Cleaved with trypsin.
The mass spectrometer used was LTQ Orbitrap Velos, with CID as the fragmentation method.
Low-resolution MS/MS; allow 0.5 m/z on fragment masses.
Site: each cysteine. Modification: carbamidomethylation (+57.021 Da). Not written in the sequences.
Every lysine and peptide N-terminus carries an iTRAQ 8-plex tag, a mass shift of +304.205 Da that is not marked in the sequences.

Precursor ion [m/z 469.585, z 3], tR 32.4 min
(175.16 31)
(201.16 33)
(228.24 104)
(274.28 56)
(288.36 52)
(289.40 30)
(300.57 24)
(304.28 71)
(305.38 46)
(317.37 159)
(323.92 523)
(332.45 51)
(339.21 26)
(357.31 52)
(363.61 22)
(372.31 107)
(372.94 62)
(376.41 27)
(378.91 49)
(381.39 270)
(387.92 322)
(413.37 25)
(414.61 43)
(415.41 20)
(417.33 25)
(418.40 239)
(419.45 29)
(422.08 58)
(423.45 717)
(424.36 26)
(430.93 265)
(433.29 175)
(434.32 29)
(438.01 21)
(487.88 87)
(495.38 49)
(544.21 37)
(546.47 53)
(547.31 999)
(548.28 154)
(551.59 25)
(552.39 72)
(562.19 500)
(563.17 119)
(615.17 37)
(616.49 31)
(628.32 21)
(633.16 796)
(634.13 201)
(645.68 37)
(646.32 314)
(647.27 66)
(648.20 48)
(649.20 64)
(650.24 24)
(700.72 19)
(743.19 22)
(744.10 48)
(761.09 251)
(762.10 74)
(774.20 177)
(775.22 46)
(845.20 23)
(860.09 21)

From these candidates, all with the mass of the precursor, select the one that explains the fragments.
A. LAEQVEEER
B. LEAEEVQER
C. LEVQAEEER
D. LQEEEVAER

Option C. b and y ion matches: 7 for A, 7 for B, 16 for C and 6 for D.

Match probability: 99%
Assigned peaks:
ion	m/z
y1 +R	175.16
y3 +EE	433.29
y4 +E	562.19
y5 +A	633.16
y5²⁺	317.37
y6 +Q	761.09
y6²⁺	381.39
y7²⁺ +V	430.93
y8²⁺ +E	495.38
b1 +L	418.40
b2 +E	547.31
b3 +V	646.32
b3²⁺	323.92
b4 +Q	774.20
b4²⁺	387.92
b5²⁺ +A	423.45
b6²⁺ +E	487.88
y6-H2O²⁺	372.31
b3-H2O	628.32
b1 iso1	419.45
y3 iso1	434.32
b2 iso1	548.28
y4 iso1	563.17
y5 iso1	634.13
b3 iso1	647.27
y6 iso1	762.10
b4 iso1	775.22